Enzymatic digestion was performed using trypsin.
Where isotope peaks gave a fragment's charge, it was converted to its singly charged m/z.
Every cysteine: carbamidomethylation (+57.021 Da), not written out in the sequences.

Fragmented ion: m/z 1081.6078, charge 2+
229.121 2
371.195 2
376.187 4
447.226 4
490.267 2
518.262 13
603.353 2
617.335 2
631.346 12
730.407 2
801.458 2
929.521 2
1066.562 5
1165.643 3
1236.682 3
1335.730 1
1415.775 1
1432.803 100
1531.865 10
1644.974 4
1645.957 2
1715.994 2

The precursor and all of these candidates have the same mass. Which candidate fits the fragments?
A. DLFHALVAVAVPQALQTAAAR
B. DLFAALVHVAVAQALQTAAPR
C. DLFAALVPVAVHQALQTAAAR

Candidate C. Series b and y, matched ions: 7 for A, 11 for B and 17 for C.

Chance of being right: 99%
Matched peaks: 229.121 = b2, 376.187 = b3, 447.226 = b4, 490.267 = a5, 518.262 = b5, 603.353 = a6, 617.335 = y6, 631.346 = b6, 730.407 = b7, 801.458 = y8, 929.521 = y9, 1066.562 = y10, 1165.643 = y11, 1236.682 = y12, 1335.730 = y13, 1415.775 = b14-NH3, 1432.803 = b14, 1531.865 = y15, 1644.974 = y16, 1715.994 = y17